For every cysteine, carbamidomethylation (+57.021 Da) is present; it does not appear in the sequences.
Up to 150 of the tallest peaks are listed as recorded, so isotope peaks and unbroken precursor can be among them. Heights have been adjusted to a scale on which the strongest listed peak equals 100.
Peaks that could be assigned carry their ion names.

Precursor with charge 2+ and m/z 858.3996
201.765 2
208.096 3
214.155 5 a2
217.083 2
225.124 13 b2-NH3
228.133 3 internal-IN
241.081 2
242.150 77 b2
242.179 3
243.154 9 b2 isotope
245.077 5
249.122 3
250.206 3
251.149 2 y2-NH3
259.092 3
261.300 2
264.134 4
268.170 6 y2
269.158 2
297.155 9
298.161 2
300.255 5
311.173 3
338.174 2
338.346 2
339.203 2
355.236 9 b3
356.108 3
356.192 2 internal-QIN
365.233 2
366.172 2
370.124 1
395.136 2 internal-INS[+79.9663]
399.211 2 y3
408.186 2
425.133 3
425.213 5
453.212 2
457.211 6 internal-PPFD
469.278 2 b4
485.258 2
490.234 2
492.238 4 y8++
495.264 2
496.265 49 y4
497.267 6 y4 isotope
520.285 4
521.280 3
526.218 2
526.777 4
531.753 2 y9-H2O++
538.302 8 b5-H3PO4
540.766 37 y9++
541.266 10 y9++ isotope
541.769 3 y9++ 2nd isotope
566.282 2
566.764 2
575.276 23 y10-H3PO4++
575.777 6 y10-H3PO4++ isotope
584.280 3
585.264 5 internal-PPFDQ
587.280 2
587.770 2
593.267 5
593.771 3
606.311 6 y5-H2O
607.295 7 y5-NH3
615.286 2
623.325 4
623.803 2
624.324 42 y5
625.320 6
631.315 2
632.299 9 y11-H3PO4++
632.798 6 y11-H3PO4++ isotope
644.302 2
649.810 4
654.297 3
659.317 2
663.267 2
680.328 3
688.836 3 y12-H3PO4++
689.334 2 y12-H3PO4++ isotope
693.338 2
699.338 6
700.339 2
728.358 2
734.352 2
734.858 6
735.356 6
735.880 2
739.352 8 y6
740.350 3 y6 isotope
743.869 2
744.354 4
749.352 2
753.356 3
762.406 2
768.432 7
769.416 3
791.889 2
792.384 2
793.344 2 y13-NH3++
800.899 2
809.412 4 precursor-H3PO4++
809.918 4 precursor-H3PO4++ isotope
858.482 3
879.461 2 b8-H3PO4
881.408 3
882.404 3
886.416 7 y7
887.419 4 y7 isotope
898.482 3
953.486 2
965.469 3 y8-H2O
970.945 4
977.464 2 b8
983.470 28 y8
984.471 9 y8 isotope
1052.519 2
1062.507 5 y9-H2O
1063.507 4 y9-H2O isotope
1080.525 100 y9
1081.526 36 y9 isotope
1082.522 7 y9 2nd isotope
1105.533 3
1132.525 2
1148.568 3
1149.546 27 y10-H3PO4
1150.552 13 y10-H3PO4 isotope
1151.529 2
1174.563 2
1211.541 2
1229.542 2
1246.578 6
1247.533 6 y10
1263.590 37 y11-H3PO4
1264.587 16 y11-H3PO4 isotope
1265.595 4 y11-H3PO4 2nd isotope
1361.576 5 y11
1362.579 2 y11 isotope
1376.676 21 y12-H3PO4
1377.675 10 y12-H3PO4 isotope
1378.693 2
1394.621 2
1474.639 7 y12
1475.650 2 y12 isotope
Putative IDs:
  LQINS[+79.9663]PPFDQPMSR[+6.0201] (99%)
Mods: phosphorylation on S5 and a heavy SILAC label on R14
Elemental formula: C65[13C]6H113N20O25PS
Calculated mass: 1714.7845 Da
Precursor error: +0.1 ppm
Matched intensity: 75%
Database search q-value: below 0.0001
Protein: Cyclin-dependent kinase 17 (CDK17, Q00537)
Protein positions: 161-174
Species: Homo sapiens
Stretches of unproven order: L1-Q2, S13-R14

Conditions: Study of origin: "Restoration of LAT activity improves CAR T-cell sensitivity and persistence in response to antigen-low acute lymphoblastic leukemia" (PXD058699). The analysed material came from Homo sapiens. The study asks why CD22BBz CAR T-cells respond poorly to antigen-low leukemia, using SILAC phosphoproteomics. CD22BBz CAR Jurkat cells were co-incubated for 15 minutes with NALM6 cells expressing wild-type or low CD22. Heavy and light CAR-Jurkat cells were mixed per replicate, with label-flip in two of four replicates. The sample: strain: Jurkat (CD22BBz CAR clone) co-incubated with NALM6; material: cells; time: 15 min co-incubation; extract: phosphopeptides (TiO2 and Fe-NTA enrichment); fraction: high pH fraction 5. enzyme=trypsin. The fragmentation method was HCD, and the measurements were made on Q Exactive HF-X.